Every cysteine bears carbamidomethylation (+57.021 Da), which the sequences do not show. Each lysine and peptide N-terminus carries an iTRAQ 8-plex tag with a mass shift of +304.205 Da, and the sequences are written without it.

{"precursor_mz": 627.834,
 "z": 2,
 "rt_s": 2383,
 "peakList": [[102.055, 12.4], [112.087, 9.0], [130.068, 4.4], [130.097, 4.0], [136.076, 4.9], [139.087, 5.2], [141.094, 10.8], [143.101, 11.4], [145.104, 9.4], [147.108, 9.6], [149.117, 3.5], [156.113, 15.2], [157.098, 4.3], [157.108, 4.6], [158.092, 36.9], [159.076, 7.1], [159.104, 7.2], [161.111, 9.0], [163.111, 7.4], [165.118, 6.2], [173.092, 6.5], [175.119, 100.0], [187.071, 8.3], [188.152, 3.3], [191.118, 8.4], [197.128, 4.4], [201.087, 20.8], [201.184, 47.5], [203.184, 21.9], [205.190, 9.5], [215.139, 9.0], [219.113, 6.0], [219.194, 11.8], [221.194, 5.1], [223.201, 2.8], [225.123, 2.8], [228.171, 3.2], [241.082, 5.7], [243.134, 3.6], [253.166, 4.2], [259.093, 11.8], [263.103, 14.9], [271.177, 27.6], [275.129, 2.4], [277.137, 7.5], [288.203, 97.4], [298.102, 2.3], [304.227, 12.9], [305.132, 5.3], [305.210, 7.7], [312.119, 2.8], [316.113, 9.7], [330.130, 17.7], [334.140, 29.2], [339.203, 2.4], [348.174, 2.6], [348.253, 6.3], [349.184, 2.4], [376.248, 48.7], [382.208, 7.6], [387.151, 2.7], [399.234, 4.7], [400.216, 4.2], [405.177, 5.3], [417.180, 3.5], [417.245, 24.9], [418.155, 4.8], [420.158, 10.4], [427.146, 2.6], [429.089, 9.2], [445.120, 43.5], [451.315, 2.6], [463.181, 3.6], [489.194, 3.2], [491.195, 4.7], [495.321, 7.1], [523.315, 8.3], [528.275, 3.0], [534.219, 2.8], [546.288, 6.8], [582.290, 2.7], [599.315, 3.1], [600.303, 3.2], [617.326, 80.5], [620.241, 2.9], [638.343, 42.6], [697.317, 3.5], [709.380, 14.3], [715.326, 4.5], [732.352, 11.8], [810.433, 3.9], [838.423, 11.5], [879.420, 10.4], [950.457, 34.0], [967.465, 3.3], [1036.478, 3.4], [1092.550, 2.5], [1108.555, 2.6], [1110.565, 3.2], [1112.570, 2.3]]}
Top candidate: AFDAEELR - almost certain
PTMs: only the fixed ones
Formula: C48[13C]7H87N14[15N]O18
Monoisotopic mass: 1253.6559 Da
Intensity explained: 63%
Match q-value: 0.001
Residues the ladder does not order: none
Fragment annotation: 175.12 is y1, 288.20 is y2, 617.33 is y5, 376.25 is b1, 638.34 is b3, 158.09 is y1-NH3, 334.14 is internal-FDA, 271.18 is y2-NH3, 417.25 is y3, 201.09 is internal-AE, 330.13 is internal-AEE, 263.10 is internal-FD, 709.38 is b4, 102.06 is imm. E, 259.09 is internal-EE, 732.35 is y6, 838.42 is b5, 879.42 is y7, 316.11 is internal-DAE, 112.09 is imm. R-NH3, 215.14 is internal-EL-CO, 187.07 is internal-DA, 523.32 is b2, 305.21 is whole tag, 159.08 is internal-DA-CO, 495.32 is a2, 546.29 is y4, 173.09 is internal-AE-CO, 348.25 is a1, 241.08 is internal-EE-H2O, 399.23 is y3-H2O, 157.11 is y1-H2O, 715.33 is y6-NH3, 400.22 is y3-NH3, 810.43 is a5, 243.13 is internal-EL, 463.18 is internal-FDAE, 967.47 is b6, 600.30 is y5-NH3, 599.32 is y5-H2O, 528.28 is y4-H2O, 312.12 is internal-AEE-H2O, 225.12 is internal-EL-H2O, 298.10 is internal-DAE-H2O

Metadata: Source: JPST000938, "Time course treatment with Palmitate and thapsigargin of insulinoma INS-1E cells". The sample originates from Rattus rattus. Recorded for this sample: material: INS-1E insulinoma cells; strain: INS-1E. Digestion of the proteins employed trypsin. Peptides were fragmented with HCD and the spectra were recorded on LTQ Orbitrap Velos.